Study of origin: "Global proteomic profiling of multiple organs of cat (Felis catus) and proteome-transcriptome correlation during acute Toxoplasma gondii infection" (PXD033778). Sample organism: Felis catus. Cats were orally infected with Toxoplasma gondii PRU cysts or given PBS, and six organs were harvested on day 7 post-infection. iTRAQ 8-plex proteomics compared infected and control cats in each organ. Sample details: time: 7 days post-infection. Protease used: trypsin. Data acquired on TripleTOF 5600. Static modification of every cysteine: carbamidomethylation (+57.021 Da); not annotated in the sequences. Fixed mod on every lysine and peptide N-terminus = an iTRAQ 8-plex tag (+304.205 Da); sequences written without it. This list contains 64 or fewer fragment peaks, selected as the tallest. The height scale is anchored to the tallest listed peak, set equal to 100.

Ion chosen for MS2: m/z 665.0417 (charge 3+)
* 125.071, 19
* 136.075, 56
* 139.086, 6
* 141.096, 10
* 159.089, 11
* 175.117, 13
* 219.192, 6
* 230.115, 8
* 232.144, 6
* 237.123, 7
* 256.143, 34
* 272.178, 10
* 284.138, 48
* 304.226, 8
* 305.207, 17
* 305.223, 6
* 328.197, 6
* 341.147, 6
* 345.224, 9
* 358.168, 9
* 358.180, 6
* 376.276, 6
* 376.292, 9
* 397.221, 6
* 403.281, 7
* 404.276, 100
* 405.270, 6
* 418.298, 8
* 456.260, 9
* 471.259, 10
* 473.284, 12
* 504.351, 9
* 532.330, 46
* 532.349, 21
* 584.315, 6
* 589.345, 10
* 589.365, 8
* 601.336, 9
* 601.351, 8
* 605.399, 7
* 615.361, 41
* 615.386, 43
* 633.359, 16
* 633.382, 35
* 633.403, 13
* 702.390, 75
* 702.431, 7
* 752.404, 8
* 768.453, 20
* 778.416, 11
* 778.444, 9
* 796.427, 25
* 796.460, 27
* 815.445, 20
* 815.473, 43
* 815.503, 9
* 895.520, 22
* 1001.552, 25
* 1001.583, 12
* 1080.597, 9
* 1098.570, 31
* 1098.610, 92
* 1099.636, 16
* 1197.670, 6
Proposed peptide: VQTYVPWITQQIGR
Certainty: 99%
Modified residues: only the fixed ones
Chemical formula: C85[13C]7H145N24[15N]O24
Bonds covered: 13 of 13
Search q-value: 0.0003
Measured neutral mass: 1992.103 Da
Peak assignments: 404.28 is b1, 1098.61 is y9, 702.39 is y6, 136.08 is imm. Y, 284.14 is PW internal, 532.33 is b2, 615.39 is b3-H2O, 815.47 is y7, 633.38 is b3, 256.14 is PW-CO internal, 796.46 is b4, 1001.55 is y8, 895.52 is b5, 768.45 is a4, 175.12 is y1, 473.28 is y4, 471.26 is ITQQ internal, 601.34 is y5, 345.22 is y3, 778.44 is b4-H2O, 376.29 is a1, 504.35 is a2, 456.26 is y4-NH3, 1080.60 is y9-H2O, 230.12 is QT internal, 605.40 is a3, 232.14 is y2, 397.22 is PWI internal, 1197.67 is y10, 584.32 is y5-NH3, 328.20 is y3-NH3